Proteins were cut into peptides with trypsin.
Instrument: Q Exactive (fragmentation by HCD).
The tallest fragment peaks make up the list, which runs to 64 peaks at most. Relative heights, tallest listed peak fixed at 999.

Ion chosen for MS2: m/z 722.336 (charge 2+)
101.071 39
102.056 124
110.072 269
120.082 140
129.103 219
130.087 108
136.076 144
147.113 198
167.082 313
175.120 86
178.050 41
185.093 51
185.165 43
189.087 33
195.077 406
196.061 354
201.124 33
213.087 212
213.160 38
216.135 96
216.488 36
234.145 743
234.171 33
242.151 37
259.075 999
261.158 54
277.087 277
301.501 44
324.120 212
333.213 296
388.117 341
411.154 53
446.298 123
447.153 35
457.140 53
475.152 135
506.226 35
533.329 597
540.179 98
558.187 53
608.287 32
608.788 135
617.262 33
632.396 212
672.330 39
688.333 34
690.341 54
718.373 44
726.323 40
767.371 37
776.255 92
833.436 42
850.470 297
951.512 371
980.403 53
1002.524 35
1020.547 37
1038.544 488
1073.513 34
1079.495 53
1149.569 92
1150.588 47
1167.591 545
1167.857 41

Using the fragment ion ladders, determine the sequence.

The precursor at m/z 722.336 with charge 2+ has a neutral mass of 1442.657 Da.

y series | from C-terminus | start H2O + H+ (19.018):
y1 147.113: +128.095 = K
y2 234.145: +87.032 = S
y3 333.213: +99.068 = V
y4 446.298: +113.085 = L/I
y5 533.329: +87.031 = S
y6 632.396: +99.067 = V
y(n) 850.470: +218.074 = a gap that may be A + M(+15.99), or M + S (this step gives no order)
y(n) 951.512: +101.042 = T
y(n) 1038.544: +87.032 = S
y(n) 1167.591: +129.047 = E
Taking the last y ion from MH+ leaves 276.07 = a gap that may be E + M(+15.99) (this step gives no order)

Partial sequence: [276.07]EST[218.074]VSLVSK. Mass does not tell L from I, so L stands for either.

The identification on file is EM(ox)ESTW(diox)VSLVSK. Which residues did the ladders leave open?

Gap 276.07 -> EM(ox) (276.078)
Gap 218.074 -> W(diox) (218.069)
Calculated mass 1442.660 Da; observed 1442.657 Da.

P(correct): 90%
Assigned peaks:
102.06	a(1)
129.10	y(1)-H2O
130.09	y(1)-NH3
147.11	y(1)
185.17	int LV-CO
189.09	int ST
201.12	int SL
213.09	b(2)-CH4SO
213.16	int LV
216.14	y(2)-H2O
234.15	y(2)
259.08	b(2)-H2O
277.09	b(2)
333.21	y(3)
388.12	b(3)-H2O
446.30	y(4)
475.15	b(4)-H2O
506.23	int STW(diox)V
533.33	y(5)
632.40	y(6)
690.34	precursor-CH4SO++
833.44	y(7)-NH3
850.47	y(7)
951.51	y(8)
1020.55	y(9)-H2O
1038.54	y(9)
1149.57	y(10)-H2O
1167.59	y(10)